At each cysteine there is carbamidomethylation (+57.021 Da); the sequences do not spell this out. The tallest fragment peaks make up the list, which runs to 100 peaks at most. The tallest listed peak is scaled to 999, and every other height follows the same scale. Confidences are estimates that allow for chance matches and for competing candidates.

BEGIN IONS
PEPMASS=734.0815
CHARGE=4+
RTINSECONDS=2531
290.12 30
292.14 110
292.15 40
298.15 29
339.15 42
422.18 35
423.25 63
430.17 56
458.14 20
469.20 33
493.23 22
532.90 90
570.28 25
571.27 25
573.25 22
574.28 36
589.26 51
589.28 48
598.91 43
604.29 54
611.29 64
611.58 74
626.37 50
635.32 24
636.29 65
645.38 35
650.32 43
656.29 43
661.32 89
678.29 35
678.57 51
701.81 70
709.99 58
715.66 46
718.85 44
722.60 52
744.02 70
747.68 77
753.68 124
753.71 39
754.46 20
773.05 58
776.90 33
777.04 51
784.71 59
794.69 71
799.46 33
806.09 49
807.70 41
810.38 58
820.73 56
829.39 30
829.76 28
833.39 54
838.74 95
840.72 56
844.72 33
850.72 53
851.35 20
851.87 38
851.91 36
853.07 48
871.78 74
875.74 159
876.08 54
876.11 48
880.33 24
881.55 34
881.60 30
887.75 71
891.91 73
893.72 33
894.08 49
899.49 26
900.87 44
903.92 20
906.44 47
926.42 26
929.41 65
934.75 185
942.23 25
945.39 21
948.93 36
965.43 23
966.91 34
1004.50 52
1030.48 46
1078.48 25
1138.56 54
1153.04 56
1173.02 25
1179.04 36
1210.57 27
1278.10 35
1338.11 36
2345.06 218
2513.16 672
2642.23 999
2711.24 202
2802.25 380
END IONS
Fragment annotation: y2 +CL = 292.14 | y5 +PAE = 589.26 | y9 = 1004.50 | b3 +SHN = 339.15 | b5 +SF = 573.25 | b15++ = 851.35 | b16++ +V = 900.87 | b17++ +E = 965.43 | b19+++ +KS = 715.66 | b21 +LS = 2345.06 | b21++ = 1173.02 | b23 +PA = 2513.16 | b24 +E = 2642.23 | b25 +C = 2802.25 | b25+++ = 934.75 | b6-H2O = 656.29
Proposed peptide: SHNSFTCQVTHEGDTVEKSLSPAECL
Estimated probability: 90%
Not ruled out: n/a
Theoretical neutral mass: 2932.2967 Da | Explained intensity: 41% | Bonds covered: 10 of 25 | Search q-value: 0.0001 | Precursor neutral mass: 2932.297 Da

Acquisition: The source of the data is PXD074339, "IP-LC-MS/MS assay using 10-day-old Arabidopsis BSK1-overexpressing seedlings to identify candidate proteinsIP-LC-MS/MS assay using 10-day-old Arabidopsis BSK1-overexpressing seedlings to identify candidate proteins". Organism: Arabidopsis thaliana. Conditions of this sample: material: seedlings; time: 10 days; extract: anti-GFP immunoprecipitation. The proteins underwent trypsin digestion. Instrument = timsTOF Pro; fragmentation = CID.